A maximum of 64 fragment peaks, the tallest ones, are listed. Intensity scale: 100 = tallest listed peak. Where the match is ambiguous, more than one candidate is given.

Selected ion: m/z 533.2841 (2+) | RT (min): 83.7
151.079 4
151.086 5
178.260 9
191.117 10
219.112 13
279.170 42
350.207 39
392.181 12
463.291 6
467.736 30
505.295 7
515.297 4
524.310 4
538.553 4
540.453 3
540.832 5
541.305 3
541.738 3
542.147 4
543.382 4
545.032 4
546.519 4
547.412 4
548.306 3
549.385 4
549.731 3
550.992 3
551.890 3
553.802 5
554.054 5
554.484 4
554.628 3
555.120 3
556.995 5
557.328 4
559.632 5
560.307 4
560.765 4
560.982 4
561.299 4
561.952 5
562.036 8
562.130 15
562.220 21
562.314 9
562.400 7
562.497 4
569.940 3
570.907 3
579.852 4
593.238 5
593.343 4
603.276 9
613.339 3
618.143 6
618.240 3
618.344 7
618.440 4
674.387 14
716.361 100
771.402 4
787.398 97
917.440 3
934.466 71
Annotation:
279.170,y2
350.207,y3
463.291,y4
674.387,y6
392.181,b3
603.276,b5
716.361,b6
787.398,b7
934.466,b8
560.307,y5-NH3
771.402,y7-H2O
917.440,b8-NH3
191.117,internal AF-CO
219.112,internal AF
First choice: IYDPNLAFL
ID confidence: 99%
Not ruled out: none found
PTMs: none
Calculated monoisotopic mass: 1064.5542 Da
Error: -0.6 ppm
Share of listed intensity explained: 61%
Bond coverage: 5 of 8
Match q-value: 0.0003
Order not fixed by the main ion series: I1-D3, P4-N5

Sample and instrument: The biological source of the sample is Homo sapiens. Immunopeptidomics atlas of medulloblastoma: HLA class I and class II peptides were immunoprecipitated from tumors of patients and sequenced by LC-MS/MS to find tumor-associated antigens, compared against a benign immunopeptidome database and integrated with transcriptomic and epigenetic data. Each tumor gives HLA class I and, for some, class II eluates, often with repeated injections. Sample details: material: brain tumor tissue; clinical group: medulloblastoma; extract: HLA class I immunoprecipitation (W6/32). There was no protease digestion in this experiment. Note that the data were acquired on Orbitrap Fusion Lumos with CID fragmentation.